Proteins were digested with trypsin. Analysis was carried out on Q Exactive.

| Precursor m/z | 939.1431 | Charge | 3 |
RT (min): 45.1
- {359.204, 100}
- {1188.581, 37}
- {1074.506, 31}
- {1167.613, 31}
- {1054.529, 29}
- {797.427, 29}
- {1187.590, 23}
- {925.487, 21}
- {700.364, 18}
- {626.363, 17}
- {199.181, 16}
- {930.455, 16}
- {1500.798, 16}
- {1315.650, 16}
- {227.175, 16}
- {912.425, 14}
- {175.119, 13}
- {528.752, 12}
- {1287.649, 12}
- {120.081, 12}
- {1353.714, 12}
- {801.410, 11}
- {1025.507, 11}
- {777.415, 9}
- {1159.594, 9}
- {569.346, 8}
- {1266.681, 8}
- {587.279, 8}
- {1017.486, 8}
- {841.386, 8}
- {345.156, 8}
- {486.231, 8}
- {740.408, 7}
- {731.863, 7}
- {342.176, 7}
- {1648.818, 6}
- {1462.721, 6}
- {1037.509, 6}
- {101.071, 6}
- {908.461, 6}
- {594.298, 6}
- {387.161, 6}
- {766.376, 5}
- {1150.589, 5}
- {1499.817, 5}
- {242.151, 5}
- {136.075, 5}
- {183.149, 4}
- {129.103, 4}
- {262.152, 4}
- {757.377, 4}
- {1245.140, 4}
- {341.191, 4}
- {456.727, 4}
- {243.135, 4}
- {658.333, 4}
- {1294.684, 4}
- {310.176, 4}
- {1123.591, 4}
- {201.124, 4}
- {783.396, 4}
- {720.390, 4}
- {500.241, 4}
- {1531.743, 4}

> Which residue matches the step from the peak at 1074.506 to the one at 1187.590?
The gap equals 113.084 and corresponds to leucine or isoleucine (L/I), which has a residue mass of 113.084.

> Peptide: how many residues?
Number of residues: 26.

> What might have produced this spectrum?
RDDVTLTESGLQFSVLEQGNGPIPSR
Reliability: 99%
Not ruled out: nothing close

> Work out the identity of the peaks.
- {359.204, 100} y_3
- {1188.581, 37} ?
- {1074.506, 31} b_10
- {1167.613, 31} y_11
- {1054.529, 29} y_10
- {797.427, 29} y_8
- {1187.590, 23} b_11
- {925.487, 21} y_9
- {700.364, 18} b_6
- {626.363, 17} y_6
- {199.181, 16} ?
- {930.455, 16} b_8
- {1500.798, 16} ?
- {1315.650, 16} b_12
- {227.175, 16} ?
- {912.425, 14} ?
- {175.119, 13} y_1
- {528.752, 12} b_10-H2O^2
- {1287.649, 12} ?
- {120.081, 12} imm(F)
- {1353.714, 12} y_13
- {801.410, 11} b_7
- {1025.507, 11} ?
- {777.415, 9} ?
- {1159.594, 9} a_11
- {569.346, 8} y_5
- {1266.681, 8} y_12
- {587.279, 8} b_5
- {1017.486, 8} b_9
- {841.386, 8} ?
- {345.156, 8} ?
- {486.231, 8} b_4
- {740.408, 7} y_7
- {731.863, 7} b_13^2
- {342.176, 7} y_3-NH3
- {1648.818, 6} b_15
- {1462.721, 6} b_13
- {1037.509, 6} y_10-NH3
- {101.071, 6} imm(Q)
- {908.461, 6} y_9-NH3
- {594.298, 6} b_11^2
- {387.161, 6} b_3
- {766.376, 5} b_14-H2O^2
- {1150.589, 5} y_11-NH3
- {1499.817, 5} ?
- {242.151, 5} internal LQ
- {136.075, 5} ?
- {183.149, 4} ?
- {129.103, 4} ?
- {262.152, 4} y_2
- {757.377, 4} ?
- {1245.140, 4} ?
- {341.191, 4} y_3-H2O
- {456.727, 4} b_8-H2O^2
- {243.135, 4} internal LE
- {658.333, 4} b_12^2
- {1294.684, 4} ?
- {310.176, 4} ?
- {1123.591, 4} ?
- {201.124, 4} internal VT
- {783.396, 4} b_7-H2O
- {720.390, 4} ?
- {500.241, 4} b_9-H2O^2
- {1531.743, 4} b_14-H2O
Another precursor seems to contribute: YDANQVYLAAMYAETR [z=2] - y_7 = 841.386, y_8 = 912.425, y_9 = 1025.507, y_10 = 1188.581, y_11 = 1287.649